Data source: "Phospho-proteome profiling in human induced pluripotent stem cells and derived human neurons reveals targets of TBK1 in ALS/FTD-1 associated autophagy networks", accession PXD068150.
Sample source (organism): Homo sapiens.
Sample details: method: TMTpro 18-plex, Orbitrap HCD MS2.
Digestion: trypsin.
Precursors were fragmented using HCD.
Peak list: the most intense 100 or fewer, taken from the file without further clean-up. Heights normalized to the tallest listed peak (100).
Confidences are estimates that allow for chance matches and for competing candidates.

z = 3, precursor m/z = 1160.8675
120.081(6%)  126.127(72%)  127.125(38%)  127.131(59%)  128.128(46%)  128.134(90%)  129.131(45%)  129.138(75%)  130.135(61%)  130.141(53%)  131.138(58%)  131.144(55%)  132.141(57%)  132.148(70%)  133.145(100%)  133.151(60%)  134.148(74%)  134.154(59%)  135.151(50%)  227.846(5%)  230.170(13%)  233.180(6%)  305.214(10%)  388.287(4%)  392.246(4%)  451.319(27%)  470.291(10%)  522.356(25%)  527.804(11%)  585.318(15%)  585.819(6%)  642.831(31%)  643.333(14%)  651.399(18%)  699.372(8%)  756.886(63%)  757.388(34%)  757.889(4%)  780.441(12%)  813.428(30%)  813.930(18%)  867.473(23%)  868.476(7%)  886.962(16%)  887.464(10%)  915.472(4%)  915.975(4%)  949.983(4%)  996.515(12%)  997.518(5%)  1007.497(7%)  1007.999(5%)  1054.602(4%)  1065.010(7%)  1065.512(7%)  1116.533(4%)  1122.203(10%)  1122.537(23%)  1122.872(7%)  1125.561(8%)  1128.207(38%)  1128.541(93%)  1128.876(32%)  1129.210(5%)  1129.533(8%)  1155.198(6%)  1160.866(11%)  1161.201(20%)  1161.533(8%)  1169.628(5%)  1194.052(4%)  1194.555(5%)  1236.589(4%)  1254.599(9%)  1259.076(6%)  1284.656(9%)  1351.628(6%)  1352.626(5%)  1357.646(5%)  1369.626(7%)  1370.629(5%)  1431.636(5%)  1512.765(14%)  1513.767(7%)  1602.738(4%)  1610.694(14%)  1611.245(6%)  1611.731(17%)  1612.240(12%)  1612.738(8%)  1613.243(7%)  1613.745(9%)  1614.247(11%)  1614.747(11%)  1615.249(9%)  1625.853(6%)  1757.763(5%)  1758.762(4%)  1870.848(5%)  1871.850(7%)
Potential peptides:
  (+304.21)-SK(+304.21)DDDDIDLFGS(+79.97)DDEEESEEAK(+304.21), confident
Modified residues: a TMTpro tag on the N-terminus, a TMTpro tag on K2, phosphorylation on S12 and a TMTpro tag on K22; Formula: C124[13C]21H226N27[15N]6O62P; Protein match: Elongation factor 1-beta (EEF1B2, P24534); Species: Homo sapiens; Specificity: one end was not made by the enzyme; Order taken from the database: K2-D3, S12-D13
Marked peaks:
451.319 → y1
522.356 → y2
651.399 → y3
780.441 → y4
867.473 → y5
996.515 → y6
1125.561 → y7
1254.599 → y8
1369.626 → y9
392.246 → b1
470.291 → b3^2+
1054.602 → b4
527.804 → b4^2+
1169.628 → b5
585.318 → b5^2+
1284.656 → b6
642.831 → b6^2+
699.372 → b7^2+
1512.765 → b8
756.886 → b8^2+
1625.853 → b9
813.428 → b9^2+
886.962 → b10^2+
915.472 → b11^2+
1236.589 → y8-H2O
1351.628 → y9-H2O
1610.694 → y12-H3PO4
1757.763 → y13-H3PO4
1870.848 → y14-H3PO4
949.983 → b12-H3PO4^2+
1007.497 → b13-H3PO4^2+
1065.010 → b14-H3PO4^2+
1194.052 → b16-H3PO4^2+
1128.207 → p-H3PO4^3+
1155.198 → p-NH3^3+
1160.866 → p^3+
120.081 → immonium F
305.214 → tag ion
126.127 → reporter ion
127.125 → reporter ion
127.131 → reporter ion
128.128 → reporter ion
128.134 → reporter ion
129.131 → reporter ion
129.138 → reporter ion
130.135 → reporter ion
130.141 → reporter ion
131.138 → reporter ion
131.144 → reporter ion
132.141 → reporter ion
132.148 → reporter ion
133.145 → reporter ion
133.151 → reporter ion
134.148 → reporter ion
134.154 → reporter ion
135.151 → reporter ion
585.819 → b5^2+ 13C
643.333 → b6^2+ 13C
757.388 → b8^2+ 13C
757.889 → b8^2+ 13C2
813.930 → b9^2+ 13C
868.476 → y5 13C
887.464 → b10^2+ 13C
915.975 → b11^2+ 13C
997.518 → y6 13C
1007.999 → b13-H3PO4^2+ 13C
1065.512 → b14-H3PO4^2+ 13C
1128.541 → p-H3PO4^3+ 13C
1128.876 → p-H3PO4^3+ 13C2
1129.210 → p-H3PO4^3+ 13C3
1161.201 → p^3+ 13C
1161.533 → p^3+ 13C2
1194.555 → b16-H3PO4^2+ 13C
1352.626 → y9-H2O 13C
1370.629 → y9 13C
1513.767 → b8 13C
1758.762 → y13-H3PO4 13C
1871.850 → y14-H3PO4 13C